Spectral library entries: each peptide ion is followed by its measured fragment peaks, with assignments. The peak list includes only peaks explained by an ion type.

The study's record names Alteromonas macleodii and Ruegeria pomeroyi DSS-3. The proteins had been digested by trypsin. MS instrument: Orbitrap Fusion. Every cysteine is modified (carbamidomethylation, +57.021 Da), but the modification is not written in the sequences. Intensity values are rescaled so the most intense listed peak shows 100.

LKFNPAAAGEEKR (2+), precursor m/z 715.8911
928.483 100 <y9>
1189.593 50 <y11>
1042.525 33 <y10>
242.186 22 <b2>
175.119 21 <y1>
464.746 20 <y9^2+>
303.214 19 <y2>
760.393 19 <y7>
689.356 17 <y6>
389.254 17 <b3>
831.430 12 <y8>
618.320 12 <y5>
659.346 10 <y12^2+>
262.118 7 <int FN>
371.243 7 <b3-H2O>
432.255 7 <y3>
503.295 6 <b4>
486.270 6 <b4-NH3>
595.301 6 <y11^2+>
521.766 5 <y10^2+>
911.457 4 <y9-NH3>
1025.493 4 <y10-NH3>
707.377 4 <precursor-NH3^2+>
169.097 4 <int PA>
240.134 4 <int PAA>
1172.569 3 <y11-NH3>
Probability correct: 0.99

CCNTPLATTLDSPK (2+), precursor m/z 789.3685
1042.577 100 <y10>
321.068 60 <b2>
435.111 30 <b3>
832.440 21 <y8>
331.197 20 <y3>
244.165 20 <y2>
1257.667 19 <y12>
536.158 19 <b4>
761.401 19 <y7>
1143.623 17 <y11>
660.355 14 <y6>
1240.636 11 <y12-NH3>
293.073 11 <a2>
446.224 11 <y4>
216.098 10 <int NT>
282.181 9 <int PLA>
1024.561 9 <y10-H2O>
559.311 9 <y5>
945.527 9 <y9>
518.148 8 <b4-H2O>
519.135 7 <b4-NH3>
Probability correct: 0.99